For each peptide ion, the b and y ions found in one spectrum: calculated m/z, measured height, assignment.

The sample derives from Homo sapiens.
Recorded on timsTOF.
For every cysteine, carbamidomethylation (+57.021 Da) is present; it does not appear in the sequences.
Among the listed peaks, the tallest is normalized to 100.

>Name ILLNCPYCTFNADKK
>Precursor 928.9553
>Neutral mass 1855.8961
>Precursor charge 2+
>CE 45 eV
x=340.259 y=100 [b3]
x=454.302 y=63 [b4]
x=461.272 y=44 [y4]
x=575.315 y=56 [y5]
x=614.333 y=41 [b5]
x=722.383 y=67 [y6]
x=823.431 y=68 [y7]
x=874.449 y=31 [b7]
x=1034.480 y=34 [b8]
x=1135.527 y=24 [b9]
x=1243.578 y=21 [y10]
x=1517.651 y=22 [y12]
//

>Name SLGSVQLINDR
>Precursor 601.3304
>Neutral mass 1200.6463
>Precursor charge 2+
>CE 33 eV
x=290.146 y=62 [y2]
x=345.177 y=34 [b4]
x=404.189 y=84 [y3]
x=517.273 y=57 [y4]
x=572.304 y=100 [b6]
x=630.357 y=75 [y5]
x=758.416 y=77 [y6]
x=857.484 y=62 [y7]
x=944.516 y=51 [y8]
x=1001.537 y=80 [y9]
//

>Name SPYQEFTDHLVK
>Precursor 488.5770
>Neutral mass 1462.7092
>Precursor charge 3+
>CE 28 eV
x=246.181 y=21 [y2]
x=248.666 y=39 [y4^2]
x=306.179 y=66 [y5^2]
x=359.265 y=41 [y3]
x=430.237 y=72 [y7^2]
x=476.214 y=48 [b4]
x=494.759 y=55 [y8^2]
x=496.324 y=74 [y4]
x=553.233 y=55 [b9^2]
x=558.788 y=68 [y9^2]
x=605.257 y=57 [b5]
x=611.351 y=100 [y5]
x=640.320 y=50 [y10^2]
x=688.846 y=50 [y11^2]
x=712.399 y=30 [y6]
x=853.373 y=75 [b7]
x=859.467 y=63 [y7]
x=968.400 y=17 [b8]
x=988.510 y=62 [y8]
x=1105.458 y=34 [b9]
x=1116.568 y=47 [y9]
//

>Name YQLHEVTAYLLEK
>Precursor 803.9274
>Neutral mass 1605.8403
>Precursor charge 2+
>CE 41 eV
x=276.155 y=16 [y2]
x=292.129 y=36 [b2]
x=389.239 y=45 [y3]
x=502.324 y=100 [y4]
x=542.272 y=33 [b4]
x=665.387 y=36 [y5]
x=671.315 y=38 [b5]
x=770.383 y=24 [b6]
x=837.472 y=36 [y7]
x=871.431 y=9 [b7]
x=936.540 y=19 [y8]
x=942.468 y=26 [b8]
x=1065.583 y=38 [y9]
x=1105.531 y=23 [b9]
x=1315.726 y=23 [y11]
//

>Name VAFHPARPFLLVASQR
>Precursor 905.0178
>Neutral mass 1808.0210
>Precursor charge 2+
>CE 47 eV
x=455.240 y=78 [b4]
x=623.330 y=82 [b6]
x=779.431 y=85 [b7]
x=786.483 y=100 [y7]
x=1030.604 y=53 [y9]
//

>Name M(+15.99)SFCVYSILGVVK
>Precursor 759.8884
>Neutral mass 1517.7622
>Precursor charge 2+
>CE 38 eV
x=345.250 y=75 [y3]
x=382.143 y=69 [b3]
x=515.355 y=70 [y5]
x=542.174 y=69 [b4]
x=628.439 y=100 [y6]
x=641.242 y=73 [b5]
x=715.471 y=48 [y7]
x=878.535 y=37 [y8]
x=977.603 y=77 [y9]
x=1137.634 y=39 [y10]
x=1284.702 y=36 [y11]
//

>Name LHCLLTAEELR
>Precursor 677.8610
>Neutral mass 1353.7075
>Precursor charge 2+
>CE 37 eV
x=251.150 y=72 [b2]
x=288.203 y=64 [y2]
x=411.181 y=68 [b3]
x=417.246 y=39 [y3]
x=524.265 y=55 [b4]
x=546.288 y=37 [y4]
x=617.325 y=35 [y5]
x=718.373 y=57 [y6]
x=809.434 y=48 [b7]
x=831.457 y=45 [y7]
x=938.476 y=27 [b8]
x=944.541 y=87 [y8]
x=1104.572 y=100 [y9]
//

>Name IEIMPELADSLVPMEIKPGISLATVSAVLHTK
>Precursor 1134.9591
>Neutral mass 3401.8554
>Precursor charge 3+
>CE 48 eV
x=356.218 y=79 [b3]
x=487.258 y=9 [b4]
x=584.311 y=99 [b5]
x=713.354 y=18 [b6]
x=755.441 y=48 [y7]
x=826.438 y=41 [b7]
x=897.475 y=41 [b8]
x=955.557 y=55 [y9]
x=1046.595 y=73 [y20^2]
x=1096.130 y=59 [y21^2]
x=1139.678 y=23 [y11]
x=1196.188 y=69 [y23^2]
x=1212.618 y=43 [b11]
x=1253.701 y=95 [y24^2]
x=1458.809 y=100 [y28^2]
//

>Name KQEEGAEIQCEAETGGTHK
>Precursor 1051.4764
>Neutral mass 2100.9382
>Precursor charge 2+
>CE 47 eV
x=257.161 y=100 [b2]
x=499.262 y=51 [y5]
x=600.310 y=28 [y6]
x=772.347 y=54 [b7]
x=800.390 y=10 [y8]
x=1013.490 y=85 [b9]
//

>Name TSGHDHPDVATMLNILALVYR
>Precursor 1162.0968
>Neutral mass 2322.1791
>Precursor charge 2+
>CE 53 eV
x=498.194 y=78 [b5]
x=1205.708 y=54 [y10]
x=1306.755 y=48 [y11]
x=1377.792 y=24 [y12]
x=1476.654 y=25 [b14]
x=1476.861 y=100 [y13]
//

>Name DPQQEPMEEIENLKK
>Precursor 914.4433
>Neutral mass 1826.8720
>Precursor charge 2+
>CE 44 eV
x=341.146 y=100 [b3]
x=469.204 y=62 [b4]
x=502.335 y=97 [y4]
x=598.247 y=68 [b5]
x=631.377 y=74 [y5]
x=695.299 y=51 [b6]
x=826.340 y=97 [b7]
x=873.504 y=66 [y7]
x=1133.587 y=72 [y9]
x=1230.640 y=83 [y10]
x=1326.552 y=63 [b11]
x=1359.682 y=76 [y11]
x=1487.741 y=62 [y12]
//

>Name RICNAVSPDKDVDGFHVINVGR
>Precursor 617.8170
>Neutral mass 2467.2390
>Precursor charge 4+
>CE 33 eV
x=270.192 y=22 [b2]
x=308.155 y=38 [b5^2]
x=397.735 y=21 [y7^2]
x=401.205 y=22 [b7^2]
x=430.223 y=25 [b3]
x=445.252 y=47 [y4]
x=499.780 y=41 [y9^2]
x=544.266 y=40 [b4]
x=557.294 y=36 [y10^2]
x=558.336 y=100 [y5]
x=606.828 y=39 [y11^2]
x=615.303 y=97 [b5]
x=628.806 y=23 [b11^2]
x=657.404 y=52 [y6]
x=664.341 y=71 [y12^2]
x=678.340 y=25 [b12^2]
x=714.372 y=92 [b6]
x=728.389 y=34 [y13^2]
x=735.854 y=53 [b13^2]
x=764.365 y=26 [b14^2]
x=785.902 y=57 [y14^2]
x=794.463 y=23 [y7]
x=801.404 y=53 [b7]
x=834.429 y=52 [y15^2]
x=837.899 y=53 [b15^2]
x=877.945 y=35 [y16^2]
x=898.456 y=22 [b8]
x=906.428 y=13 [b16^2]
x=941.532 y=23 [y8]
x=998.553 y=19 [y9]
x=1012.505 y=32 [b18^2]
x=1013.483 y=21 [b9]
x=1113.580 y=31 [y10]
x=1147.571 y=23 [b21^2]
x=1327.675 y=36 [y12]
//

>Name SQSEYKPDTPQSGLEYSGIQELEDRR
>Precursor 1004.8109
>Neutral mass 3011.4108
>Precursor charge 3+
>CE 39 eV
x=303.130 y=62 [b3]
x=331.220 y=74 [y2]
x=432.173 y=68 [b4]
x=595.236 y=78 [b5]
x=683.341 y=92 [y11^2]
x=688.374 y=26 [y5]
x=723.331 y=34 [b6]
x=759.857 y=37 [b14^2]
x=824.378 y=9 [b15^2]
x=988.987 y=61 [y17^2]
x=1039.511 y=53 [y18^2]
x=1145.551 y=83 [y20^2]
x=1209.598 y=61 [y21^2]
x=1291.130 y=94 [y22^2]
x=1341.606 y=100 [b24^2]
//

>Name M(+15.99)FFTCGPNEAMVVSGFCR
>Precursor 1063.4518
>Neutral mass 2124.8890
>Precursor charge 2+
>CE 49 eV
x=295.111 y=45 [b2]
x=442.180 y=79 [b3]
x=626.271 y=100 [y5]
x=703.258 y=87 [b5]
x=725.340 y=98 [y6]
x=955.449 y=66 [y8]
x=971.375 y=50 [b8]
x=1026.486 y=65 [y9]
x=1302.495 y=29 [b11]
x=1423.646 y=82 [y13]
//